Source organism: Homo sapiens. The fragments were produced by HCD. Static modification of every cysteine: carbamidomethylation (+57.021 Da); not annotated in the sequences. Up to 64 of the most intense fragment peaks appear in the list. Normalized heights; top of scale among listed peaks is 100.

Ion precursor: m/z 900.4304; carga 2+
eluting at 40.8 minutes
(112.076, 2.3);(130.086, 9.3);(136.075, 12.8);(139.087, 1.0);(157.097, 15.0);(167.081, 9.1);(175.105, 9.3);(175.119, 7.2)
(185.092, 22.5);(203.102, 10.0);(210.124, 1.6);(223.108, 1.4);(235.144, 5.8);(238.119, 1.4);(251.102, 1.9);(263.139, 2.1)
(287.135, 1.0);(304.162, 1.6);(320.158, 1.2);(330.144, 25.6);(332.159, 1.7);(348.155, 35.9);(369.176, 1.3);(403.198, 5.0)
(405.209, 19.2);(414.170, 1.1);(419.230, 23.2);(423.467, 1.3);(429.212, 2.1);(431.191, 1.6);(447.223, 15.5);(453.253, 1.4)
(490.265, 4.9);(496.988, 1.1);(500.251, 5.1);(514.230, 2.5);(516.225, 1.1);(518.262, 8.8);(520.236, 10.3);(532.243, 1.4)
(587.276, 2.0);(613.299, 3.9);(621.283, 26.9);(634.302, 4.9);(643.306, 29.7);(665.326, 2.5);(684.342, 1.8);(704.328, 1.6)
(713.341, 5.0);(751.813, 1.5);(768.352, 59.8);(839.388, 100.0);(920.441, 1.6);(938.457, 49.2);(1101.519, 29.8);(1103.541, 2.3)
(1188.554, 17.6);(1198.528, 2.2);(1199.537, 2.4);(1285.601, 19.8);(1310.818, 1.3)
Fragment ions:
- 175.119: y1
- 304.162: y2
- 405.209: y3
- 520.236: y4
- 621.283: y5
- 768.352: y6
- 839.388: y7
- 938.457: y8
- 1101.519: y9
- 1188.554: y10
- 1285.601: y11
- 643.306: y11^2
- 287.135: y2-17
- 920.441: y8-18
- 634.302: y11-18^2
- 157.097: internal PS-28
- 167.081: internal PS-18
- 185.092: internal PS
- 203.102: internal TT
- 223.108: internal SY-28
- 235.144: internal YV-28
- 251.102: internal SY
- 263.139: internal YV
- 320.158: internal AFT
- 330.144: internal PSY-18
- 348.155: internal PSY
- 419.230: internal VAFT
- 447.223: internal PSYV
- 518.262: internal PSYVA
- 665.326: internal PSYVAF
- 136.075: immonium Y
Ranking:
1) (ac)-NRTTPSYVAFTDTER, probability 0.99
Mods: acetylation on the N-terminus; Calculated mass: 1798.8486 Da; Error: -1.3 ppm; Cleavages seen: 11 of 14; Stretches of unproven order: N1-T4